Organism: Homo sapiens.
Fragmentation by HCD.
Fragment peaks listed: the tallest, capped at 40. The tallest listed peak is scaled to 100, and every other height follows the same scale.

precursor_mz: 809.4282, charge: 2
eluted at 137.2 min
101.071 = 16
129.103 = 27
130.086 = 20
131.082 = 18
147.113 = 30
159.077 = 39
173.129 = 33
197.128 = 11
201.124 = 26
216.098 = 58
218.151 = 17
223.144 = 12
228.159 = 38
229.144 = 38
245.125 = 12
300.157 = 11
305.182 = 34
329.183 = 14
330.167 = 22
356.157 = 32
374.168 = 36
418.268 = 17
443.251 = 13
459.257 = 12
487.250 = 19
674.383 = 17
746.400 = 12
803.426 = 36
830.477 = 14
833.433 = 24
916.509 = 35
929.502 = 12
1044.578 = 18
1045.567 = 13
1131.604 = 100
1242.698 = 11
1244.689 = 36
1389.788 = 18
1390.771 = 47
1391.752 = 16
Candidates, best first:
1. SASQISQLEQQLSAK (prob. 99%)
PTMs: none; Elemental formula: C67H116N20O26; Precursor mass error: +3.0 ppm; Explained intensity: 65%; Protein: Homeobox protein cut-like 1 (CUX1, P39880); Taxon: Homo sapiens; Neutral mass: 1616.842 Da; Residues whose order the peaks leave open: S1-A2, S3-Q4
Peaks accounted for:
101.071: imm. Q
129.103: y1-H2O
130.086: y1-NH3
131.082: a2
147.113: y1
159.077: b2
201.124: y2-NH3
216.098: internal SQ
218.151: y2
305.182: y3
329.183: internal SQI
356.157: b4-H2O
374.168: b4
418.268: y4
459.257: a5
487.250: b5
674.383: y6
803.426: y7
916.509: y8
1044.578: y9
1131.604: y10
1244.689: y11